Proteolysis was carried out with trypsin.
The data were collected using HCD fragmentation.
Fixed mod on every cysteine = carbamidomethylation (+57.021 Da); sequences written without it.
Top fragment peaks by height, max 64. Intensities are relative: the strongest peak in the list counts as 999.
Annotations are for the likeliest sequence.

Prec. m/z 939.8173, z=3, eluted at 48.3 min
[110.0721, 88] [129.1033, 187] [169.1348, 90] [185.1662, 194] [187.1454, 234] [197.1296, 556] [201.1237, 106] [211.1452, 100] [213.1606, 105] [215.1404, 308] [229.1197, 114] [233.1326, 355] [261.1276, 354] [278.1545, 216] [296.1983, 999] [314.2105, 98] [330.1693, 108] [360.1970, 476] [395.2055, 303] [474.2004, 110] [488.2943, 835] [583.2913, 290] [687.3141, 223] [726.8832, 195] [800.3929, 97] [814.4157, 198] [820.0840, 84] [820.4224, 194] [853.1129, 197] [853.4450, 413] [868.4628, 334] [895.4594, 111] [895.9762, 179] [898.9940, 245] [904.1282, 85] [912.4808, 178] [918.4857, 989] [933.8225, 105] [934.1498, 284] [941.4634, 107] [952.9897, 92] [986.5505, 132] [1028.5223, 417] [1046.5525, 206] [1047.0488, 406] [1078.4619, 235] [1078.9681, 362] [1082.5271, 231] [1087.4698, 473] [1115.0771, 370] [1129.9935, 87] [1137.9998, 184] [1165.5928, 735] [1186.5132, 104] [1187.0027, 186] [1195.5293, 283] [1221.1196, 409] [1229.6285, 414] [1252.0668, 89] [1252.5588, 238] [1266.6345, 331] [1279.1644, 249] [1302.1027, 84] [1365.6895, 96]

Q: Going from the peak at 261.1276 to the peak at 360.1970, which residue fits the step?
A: Subtraction gives 99.0694, which matches the residue mass of valine (V) (99.0684).

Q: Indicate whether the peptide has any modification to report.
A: Yes, as follows: oxidation on M1.

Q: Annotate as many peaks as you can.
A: 395.2055 y3 +GYR, 687.3141 y5 +YE, 800.3929 y6 +L, 1028.5223 y8 +DL, 583.2913 y9^2+ +H, 1266.6345 y10 +T, 1365.6895 y11 +V, 868.4628 y14^2+ +LKE, 1046.5525 y17^2+ +LQD, 1115.0771 y18^2+ +H, 1165.5928 y19^2+ +T, 1229.6285 y20^2+ +Q, 820.0840 y20^3+, 1279.1644 y21^2+ +V, 853.1129 y21^3+, 261.1276 b2 +M[Oxidation]L, 360.1970 b3 +V, 1082.5271 b9, 726.8832 b12^2+ +LKE, 895.4594 b15^2+ +VTH, 952.9897 b16^2+ +D, 1221.1196 y20-NH3^2+, 197.1296 b2-CH4SO, 296.1983 b3-CH4SO, 233.1326 a2, 918.4857 precursor-CH4SO^3+, 933.8225 precursor-H2O^3+, 934.1498 precursor-NH3^3+, 185.1662 internal LV-CO, 201.1237 internal VT, 213.1606 internal LV, 229.1197 internal DL, 330.1693 internal EVT, 110.0721 imm. H, 820.4224 y20^3+ isotope, 853.4450 y21^3+ isotope, 1047.0488 y17^2+ isotope

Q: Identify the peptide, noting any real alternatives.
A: M[Oxidation]LVQTHLQDLKEVTHDLLYEGYR
Match probability: 0.99